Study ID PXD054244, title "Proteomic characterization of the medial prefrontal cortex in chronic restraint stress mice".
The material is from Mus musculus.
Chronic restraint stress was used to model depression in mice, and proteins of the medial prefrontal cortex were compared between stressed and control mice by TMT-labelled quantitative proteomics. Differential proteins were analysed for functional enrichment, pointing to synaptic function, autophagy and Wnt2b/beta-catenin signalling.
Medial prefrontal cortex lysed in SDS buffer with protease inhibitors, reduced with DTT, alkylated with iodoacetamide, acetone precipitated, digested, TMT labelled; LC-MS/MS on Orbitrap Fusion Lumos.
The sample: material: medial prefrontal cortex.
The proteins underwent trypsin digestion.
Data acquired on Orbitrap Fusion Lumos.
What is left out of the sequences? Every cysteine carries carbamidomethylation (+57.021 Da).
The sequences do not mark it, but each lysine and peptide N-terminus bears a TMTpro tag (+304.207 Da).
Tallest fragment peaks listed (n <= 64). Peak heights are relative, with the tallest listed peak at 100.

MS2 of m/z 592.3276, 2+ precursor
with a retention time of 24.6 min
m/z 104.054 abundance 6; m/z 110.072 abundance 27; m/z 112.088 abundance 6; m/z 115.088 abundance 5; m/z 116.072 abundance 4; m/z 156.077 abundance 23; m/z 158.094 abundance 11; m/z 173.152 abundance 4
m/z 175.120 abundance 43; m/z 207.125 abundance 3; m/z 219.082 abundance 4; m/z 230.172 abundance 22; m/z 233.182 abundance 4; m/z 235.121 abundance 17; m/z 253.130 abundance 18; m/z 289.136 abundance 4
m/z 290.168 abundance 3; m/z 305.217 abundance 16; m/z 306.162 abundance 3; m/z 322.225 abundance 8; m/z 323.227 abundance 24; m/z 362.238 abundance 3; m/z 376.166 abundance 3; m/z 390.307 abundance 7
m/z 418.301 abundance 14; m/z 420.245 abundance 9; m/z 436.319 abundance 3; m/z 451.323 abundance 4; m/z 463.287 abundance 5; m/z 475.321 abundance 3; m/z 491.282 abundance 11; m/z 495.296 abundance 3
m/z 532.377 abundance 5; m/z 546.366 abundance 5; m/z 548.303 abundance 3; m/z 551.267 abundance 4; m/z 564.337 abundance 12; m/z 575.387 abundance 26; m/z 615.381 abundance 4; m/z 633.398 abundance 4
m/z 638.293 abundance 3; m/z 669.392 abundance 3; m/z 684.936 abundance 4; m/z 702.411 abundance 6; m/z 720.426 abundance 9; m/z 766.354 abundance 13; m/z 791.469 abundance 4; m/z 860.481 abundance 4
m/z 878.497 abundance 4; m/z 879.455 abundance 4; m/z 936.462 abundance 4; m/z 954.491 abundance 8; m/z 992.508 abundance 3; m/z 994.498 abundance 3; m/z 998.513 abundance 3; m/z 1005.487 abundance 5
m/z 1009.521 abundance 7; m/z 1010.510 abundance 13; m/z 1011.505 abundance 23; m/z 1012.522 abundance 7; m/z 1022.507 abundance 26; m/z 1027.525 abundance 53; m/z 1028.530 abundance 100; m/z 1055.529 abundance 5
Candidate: LGASSASMR [secure]
Modifications: only the fixed ones
Precursor mass error: +4.6 ppm
Matched intensity: 26%
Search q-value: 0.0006
Measured neutral mass: 1182.641 Da
Stretches of unproven order: none
Fragment ions:
m/z 104.054 abundance 6 ann imm(M); m/z 110.072 abundance 27 ann ?; m/z 112.088 abundance 6 ann imm(R-NH3); m/z 115.088 abundance 5 ann ?; m/z 116.072 abundance 4 ann ?; m/z 156.077 abundance 23 ann ?; m/z 158.094 abundance 11 ann y1-NH3; m/z 173.152 abundance 4 ann ?
m/z 175.120 abundance 43 ann y1; m/z 207.125 abundance 3 ann ?; m/z 219.082 abundance 4 ann ?; m/z 230.172 abundance 22 ann ?; m/z 233.182 abundance 4 ann ?; m/z 235.121 abundance 17 ann ?; m/z 253.130 abundance 18 ann ?; m/z 289.136 abundance 4 ann y2-NH3
m/z 290.168 abundance 3 ann ?; m/z 305.217 abundance 16 ann intact tag; m/z 306.162 abundance 3 ann y2; m/z 322.225 abundance 8 ann ?; m/z 323.227 abundance 24 ann ?; m/z 362.238 abundance 3 ann ?; m/z 376.166 abundance 3 ann y3-NH3; m/z 390.307 abundance 7 ann a1
m/z 418.301 abundance 14 ann b1; m/z 420.245 abundance 9 ann ?; m/z 436.319 abundance 3 ann ?; m/z 451.323 abundance 4 ann ?; m/z 463.287 abundance 5 ann ?; m/z 475.321 abundance 3 ann b2; m/z 491.282 abundance 11 ann ?; m/z 495.296 abundance 3 ann ?
m/z 532.377 abundance 5 ann ?; m/z 546.366 abundance 5 ann b3; m/z 548.303 abundance 3 ann ?; m/z 551.267 abundance 4 ann y5; m/z 564.337 abundance 12 ann ?; m/z 575.387 abundance 26 ann ?; m/z 615.381 abundance 4 ann b4-H2O; m/z 633.398 abundance 4 ann b4
m/z 638.293 abundance 3 ann y6; m/z 669.392 abundance 3 ann ?; m/z 684.936 abundance 4 ann ?; m/z 702.411 abundance 6 ann b5-H2O; m/z 720.426 abundance 9 ann b5; m/z 766.354 abundance 13 ann y8; m/z 791.469 abundance 4 ann b6; m/z 860.481 abundance 4 ann b7-H2O
m/z 878.497 abundance 4 ann b7; m/z 879.455 abundance 4 ann ?; m/z 936.462 abundance 4 ann ?; m/z 954.491 abundance 8 ann ?; m/z 992.508 abundance 3 ann ?; m/z 994.498 abundance 3 ann ?; m/z 998.513 abundance 3 ann ?; m/z 1005.487 abundance 5 ann ?
m/z 1009.521 abundance 7 ann b8; m/z 1010.510 abundance 13 ann ?; m/z 1011.505 abundance 23 ann ?; m/z 1012.522 abundance 7 ann ?; m/z 1022.507 abundance 26 ann ?; m/z 1027.525 abundance 53 ann ?; m/z 1028.530 abundance 100 ann ?; m/z 1055.529 abundance 5 ann ?